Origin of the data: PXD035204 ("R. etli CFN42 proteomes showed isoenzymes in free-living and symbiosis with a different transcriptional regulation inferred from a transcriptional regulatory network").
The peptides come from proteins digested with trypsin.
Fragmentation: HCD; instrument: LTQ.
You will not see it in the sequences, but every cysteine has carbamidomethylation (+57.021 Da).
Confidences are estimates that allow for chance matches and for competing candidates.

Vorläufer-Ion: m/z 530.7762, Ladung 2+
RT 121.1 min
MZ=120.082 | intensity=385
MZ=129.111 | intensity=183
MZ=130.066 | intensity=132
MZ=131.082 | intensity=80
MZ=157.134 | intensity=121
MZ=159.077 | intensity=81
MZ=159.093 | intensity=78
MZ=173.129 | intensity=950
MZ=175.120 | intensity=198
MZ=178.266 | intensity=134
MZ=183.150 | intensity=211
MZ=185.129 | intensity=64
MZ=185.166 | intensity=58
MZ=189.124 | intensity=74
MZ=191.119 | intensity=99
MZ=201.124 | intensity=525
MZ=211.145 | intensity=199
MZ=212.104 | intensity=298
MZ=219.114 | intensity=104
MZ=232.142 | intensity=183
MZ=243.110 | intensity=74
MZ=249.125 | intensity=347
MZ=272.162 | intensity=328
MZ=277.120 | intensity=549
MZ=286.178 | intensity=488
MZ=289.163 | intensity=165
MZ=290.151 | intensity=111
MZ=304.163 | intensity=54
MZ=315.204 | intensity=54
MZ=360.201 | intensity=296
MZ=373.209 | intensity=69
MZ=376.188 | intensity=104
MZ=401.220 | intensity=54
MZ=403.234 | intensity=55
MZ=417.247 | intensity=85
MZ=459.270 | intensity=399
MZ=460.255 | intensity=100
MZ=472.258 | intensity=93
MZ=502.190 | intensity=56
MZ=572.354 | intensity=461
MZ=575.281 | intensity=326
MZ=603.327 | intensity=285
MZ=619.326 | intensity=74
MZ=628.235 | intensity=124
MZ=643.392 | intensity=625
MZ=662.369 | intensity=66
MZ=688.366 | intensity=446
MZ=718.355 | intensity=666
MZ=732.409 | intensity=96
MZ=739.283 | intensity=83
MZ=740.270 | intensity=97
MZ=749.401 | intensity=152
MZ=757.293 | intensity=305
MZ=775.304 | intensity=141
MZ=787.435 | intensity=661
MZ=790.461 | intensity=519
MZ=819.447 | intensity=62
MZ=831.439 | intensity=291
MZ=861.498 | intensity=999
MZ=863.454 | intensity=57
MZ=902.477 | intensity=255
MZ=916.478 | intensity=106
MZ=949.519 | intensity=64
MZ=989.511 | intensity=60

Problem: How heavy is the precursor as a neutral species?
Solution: 1059.538 Da, from (m/z − 1.00728) × 2.

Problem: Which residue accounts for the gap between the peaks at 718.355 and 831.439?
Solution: That is a gap of 113.084, so it matches leucine or isoleucine (L/I) (residue mass 113.084).

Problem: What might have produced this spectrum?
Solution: ASAIDWLER
Conf.: 0.99

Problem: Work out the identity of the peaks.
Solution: 718.355 is y5 | 212.104 is b3-H2O | 831.439 is y6 | 603.327 is y4 | 902.477 is y7 | 175.120 is y1 | 417.247 is y3 | 159.077 is b2 | 131.082 is a2 | 159.093 is imm. W | 989.511 is y8 | 304.163 is y2
Apparently also in the isolation window: SIAFALVAGGR (2+), giving 201.124 is b2 | 232.142 is y2 | 272.162 is b3 | 289.163 is y3 | 360.201 is y4 | 459.270 is y5 | 572.354 is y6 | 643.392 is y7 | 790.461 is y8 | 861.498 is y9